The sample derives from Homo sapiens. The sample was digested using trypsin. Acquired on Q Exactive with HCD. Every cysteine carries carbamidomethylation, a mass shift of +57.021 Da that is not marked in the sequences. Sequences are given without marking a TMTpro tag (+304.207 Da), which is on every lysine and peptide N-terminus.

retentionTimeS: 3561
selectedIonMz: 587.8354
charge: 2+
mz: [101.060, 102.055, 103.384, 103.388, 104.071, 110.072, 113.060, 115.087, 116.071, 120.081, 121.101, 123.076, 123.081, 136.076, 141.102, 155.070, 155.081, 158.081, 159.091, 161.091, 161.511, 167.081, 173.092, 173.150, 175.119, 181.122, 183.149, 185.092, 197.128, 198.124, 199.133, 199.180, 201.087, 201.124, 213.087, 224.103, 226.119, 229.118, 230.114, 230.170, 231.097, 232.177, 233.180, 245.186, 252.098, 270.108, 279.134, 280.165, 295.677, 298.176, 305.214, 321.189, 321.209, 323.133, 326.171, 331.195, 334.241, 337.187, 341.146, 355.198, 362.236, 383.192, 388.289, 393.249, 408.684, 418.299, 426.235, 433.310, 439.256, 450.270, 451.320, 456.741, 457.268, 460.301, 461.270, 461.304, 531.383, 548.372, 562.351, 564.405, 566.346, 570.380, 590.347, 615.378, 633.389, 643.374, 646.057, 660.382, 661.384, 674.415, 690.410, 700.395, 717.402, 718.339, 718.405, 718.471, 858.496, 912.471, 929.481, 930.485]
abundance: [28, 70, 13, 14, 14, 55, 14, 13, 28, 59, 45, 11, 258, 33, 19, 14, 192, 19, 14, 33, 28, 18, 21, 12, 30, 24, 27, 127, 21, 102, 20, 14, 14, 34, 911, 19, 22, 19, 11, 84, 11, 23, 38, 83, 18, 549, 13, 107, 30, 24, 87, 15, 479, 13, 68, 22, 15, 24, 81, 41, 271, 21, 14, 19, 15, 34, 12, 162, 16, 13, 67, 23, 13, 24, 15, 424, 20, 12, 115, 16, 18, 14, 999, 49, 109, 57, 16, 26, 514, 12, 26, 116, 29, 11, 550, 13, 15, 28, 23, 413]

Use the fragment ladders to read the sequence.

Precursor m/z 587.8354 at 2+ works out to 1173.656 Da neutral mass.

Beginning at a proton (1.007), read the b ions from the N-terminus:
b1 362.236: +361.229 = G with the terminal +304.21
b2 461.304: +99.068 = V
b3 590.347: +129.043 = E
b4 661.384: +71.037 = A
b5 718.405: +57.021 = G
b7 930.485: +212.080 = a gap that may be D + P (this step gives no order)
From: last b ion; to: whole peptide (MH+ - H2O); difference: 226.17 = a mass that would fit L/I + L/I

The steps fix GVEAG<212.080><226.17>, where a mass stands for residues that they leave open.

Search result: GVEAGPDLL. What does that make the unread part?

212.080 = PD (calculated 212.080)
226.17 = LL (calculated 226.168)
Calculated mass 1173.657 Da; observed 1173.656 Da.

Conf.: 0.98
Peaks accounted for: Imm-E (102.055), GP internal (155.081), EA-CO internal (173.092), PD-CO internal (185.092), EA internal (201.087), VE-CO internal (201.124), PD internal (213.087), AGP internal (226.119), VE internal (229.118), y2 (245.186), GPD internal (270.108), whole tag (305.214), PDL internal (326.171), a1 (334.241), AGPD internal (341.146), b1 (362.236), GPDL internal (383.192), a2 (433.310), y4-H2O (439.256), y4 (457.268), b2 (461.304), a3 (562.351), b3 (590.347), a4 (633.389), b4-H2O (643.374), b4 (661.384), a5 (690.410), b5-H2O (700.395), b5 (718.405), b7-H2O (912.471), b7 (930.485)